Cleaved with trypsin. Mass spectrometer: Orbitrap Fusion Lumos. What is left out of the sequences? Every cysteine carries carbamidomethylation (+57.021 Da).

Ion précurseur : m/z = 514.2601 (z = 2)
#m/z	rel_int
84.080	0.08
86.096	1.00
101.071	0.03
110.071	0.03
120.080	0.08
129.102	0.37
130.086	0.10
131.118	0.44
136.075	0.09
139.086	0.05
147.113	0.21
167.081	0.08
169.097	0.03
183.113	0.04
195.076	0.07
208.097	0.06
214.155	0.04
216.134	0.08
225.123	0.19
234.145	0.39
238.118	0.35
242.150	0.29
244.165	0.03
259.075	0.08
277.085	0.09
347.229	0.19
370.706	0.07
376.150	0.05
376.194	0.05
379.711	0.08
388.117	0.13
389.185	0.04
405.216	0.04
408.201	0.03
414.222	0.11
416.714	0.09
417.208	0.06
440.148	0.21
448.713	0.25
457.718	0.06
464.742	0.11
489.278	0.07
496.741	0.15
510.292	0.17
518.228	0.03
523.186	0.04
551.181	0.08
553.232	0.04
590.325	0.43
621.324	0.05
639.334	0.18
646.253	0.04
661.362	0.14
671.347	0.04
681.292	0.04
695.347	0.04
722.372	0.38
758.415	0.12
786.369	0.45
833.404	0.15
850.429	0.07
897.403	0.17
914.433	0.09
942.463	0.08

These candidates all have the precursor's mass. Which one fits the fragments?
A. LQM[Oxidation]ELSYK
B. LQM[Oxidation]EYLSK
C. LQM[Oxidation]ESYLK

(B)

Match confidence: 0.99
What each peak is:
- imm(L/I), 86.096
- y6, 786.369
- y2, 234.145
- y6-CH4SO, 722.372
- y1-H2O, 129.102
- b2, 242.150
- y7-H2O++, 448.713
- y1, 147.113
- M[Oxidation]EY internal, 440.148
- y3, 347.229
- b2-NH3, 225.123
- y5, 639.334
- y4, 510.292
- y7-NH3, 897.403
- y1-NH3, 130.086
- y7, 914.433
- M[Oxidation]E internal, 277.085
- imm(Y), 136.075
- imm(K-NH3), 84.080
- M[Oxidation]E-H2O internal, 259.075
- y2-H2O, 216.134
- y7-CH4SO, 850.429
- y7++, 457.718
- y5-H2O, 621.324
- a2, 214.155
- b3, 389.185
- b5, 681.292
- M[Oxidation]EYL internal, 553.232
- b4, 518.228
- imm(Q), 101.071